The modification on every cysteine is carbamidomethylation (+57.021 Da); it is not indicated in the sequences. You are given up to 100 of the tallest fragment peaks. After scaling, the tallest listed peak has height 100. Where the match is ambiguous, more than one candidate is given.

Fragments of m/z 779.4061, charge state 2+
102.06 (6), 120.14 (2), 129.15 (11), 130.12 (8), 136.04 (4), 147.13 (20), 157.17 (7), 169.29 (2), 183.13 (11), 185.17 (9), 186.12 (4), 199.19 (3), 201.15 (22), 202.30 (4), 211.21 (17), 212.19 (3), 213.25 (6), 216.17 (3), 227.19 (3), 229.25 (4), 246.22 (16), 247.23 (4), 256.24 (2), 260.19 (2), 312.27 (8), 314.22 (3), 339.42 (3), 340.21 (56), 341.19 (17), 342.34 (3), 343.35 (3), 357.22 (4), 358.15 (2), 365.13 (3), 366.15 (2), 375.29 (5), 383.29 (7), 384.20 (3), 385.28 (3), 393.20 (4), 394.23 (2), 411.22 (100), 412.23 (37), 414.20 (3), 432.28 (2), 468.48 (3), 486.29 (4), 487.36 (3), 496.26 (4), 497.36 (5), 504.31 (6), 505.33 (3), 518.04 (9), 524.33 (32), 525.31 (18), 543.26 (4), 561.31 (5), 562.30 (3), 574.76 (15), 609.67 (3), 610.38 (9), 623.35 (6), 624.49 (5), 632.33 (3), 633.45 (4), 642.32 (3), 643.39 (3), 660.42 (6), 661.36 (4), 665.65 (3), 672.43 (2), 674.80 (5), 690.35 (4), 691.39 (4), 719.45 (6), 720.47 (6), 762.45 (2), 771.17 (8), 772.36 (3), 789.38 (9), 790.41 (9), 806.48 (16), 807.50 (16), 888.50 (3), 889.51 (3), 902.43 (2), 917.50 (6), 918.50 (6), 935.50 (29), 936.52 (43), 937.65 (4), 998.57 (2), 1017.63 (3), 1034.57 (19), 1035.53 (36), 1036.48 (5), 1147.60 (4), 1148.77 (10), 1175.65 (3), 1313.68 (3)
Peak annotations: 147.13 y1+, 246.22 y2+, 375.29 y3+, 504.31 y4+, 632.33 y5+, 719.45 y6+, 806.48 y7+, 935.50 y8+, 1034.57 y9+, 518.04 y9++, 1147.60 y10+, 574.76 y10++, 211.21 b2+, 340.21 b3+, 411.22 b4+, 524.33 b5+, 623.35 b6+, 129.15 y1-H2O+, 229.25 y2-NH3+, 357.22 y3-H2O+, 486.29 y4-H2O+, 789.38 y7-NH3+, 917.50 y8-H2O+, 918.50 y8-NH3+, 1017.63 y9-NH3+, 393.20 b4-H2O+, 183.13 a2+, 312.27 a3+, 383.29 a4+, 496.26 a5+, 412.23 b4+ 13C
Peptide candidates: {"[Gln->pyro-Glu]-QVEALVESSKEEVK": "almost certain, 99%"}
PTMs: cyclisation to pyroglutamate on the N-terminus | Chemical formula: C67H112N16O26 | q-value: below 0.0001

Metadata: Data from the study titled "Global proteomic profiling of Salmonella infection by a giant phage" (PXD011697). The biological source of the sample is Salmonella phage SPN3US. Protease used: trypsin. The mass spectrometer was Orbitrap Fusion Lumos. Fragment m/z values are accurate only to about 0.5.